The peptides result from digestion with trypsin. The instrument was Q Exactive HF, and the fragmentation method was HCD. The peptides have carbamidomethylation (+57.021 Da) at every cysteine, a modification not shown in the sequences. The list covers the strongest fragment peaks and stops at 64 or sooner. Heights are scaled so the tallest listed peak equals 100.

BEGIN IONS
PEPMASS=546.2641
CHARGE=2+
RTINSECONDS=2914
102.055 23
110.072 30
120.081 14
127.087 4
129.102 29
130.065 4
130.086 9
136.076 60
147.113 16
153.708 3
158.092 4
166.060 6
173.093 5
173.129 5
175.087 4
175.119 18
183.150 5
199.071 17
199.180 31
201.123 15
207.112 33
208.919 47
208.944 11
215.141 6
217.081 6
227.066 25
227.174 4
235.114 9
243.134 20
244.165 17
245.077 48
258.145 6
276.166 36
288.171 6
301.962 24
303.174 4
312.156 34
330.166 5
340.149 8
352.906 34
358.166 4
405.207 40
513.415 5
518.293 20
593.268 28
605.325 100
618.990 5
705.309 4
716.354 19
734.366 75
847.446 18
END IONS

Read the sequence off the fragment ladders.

Charge 2+ and m/z 546.2641 put the neutral mass of the precursor at 1090.514 Da.

Reading the y ions from the C-terminus, with water plus a proton (19.018) as the start:
y1 175.119: +156.101 = R
y2 276.166: +101.047 = T
y3 405.207: +129.041 = E
y4 518.293: +113.086 = L/I
y5 605.325: +87.032 = S
y6 734.366: +129.041 = E
y7 847.446: +113.080 = L/I
Gap from the last y ion to MH+: 244.07 = possibly D + E, or M(+15.99) + P (order not shown)

b ladder, read from the N-terminal end, beginning with a proton (1.007):
b2 245.077: +244.070 = possibly D + E, or M(+15.99) + P (order not shown)
b3 358.166: +113.089 = L/I

These steps get as far as [244.070 Da]LESLETR, leaving the gaps open. Leu and Ile weigh the same, so both are written L.

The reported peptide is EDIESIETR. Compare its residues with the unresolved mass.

ED weighs 244.070, for the gap of 244.070.
The whole peptide comes to 1090.514 Da, against 1090.514 measured.

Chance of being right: 0.99
Assignments: {"a1": 102.055, "y1-NH3": 158.092, "int(SI-CO)": 173.129, "y1": 175.119, "int(SI)": 201.123, "int(IE-CO)": 215.141, "a2": 217.081, "b2-H2O": 227.066, "int(IE)": 243.134, "b2": 245.077, "y2": 276.166, "a3": 330.166, "b3-H2O": 340.149, "b3": 358.166, "y3": 405.207, "y4": 518.293, "y5": 605.325, "y6-H2O": 716.354, "y6": 734.366, "y7": 847.446}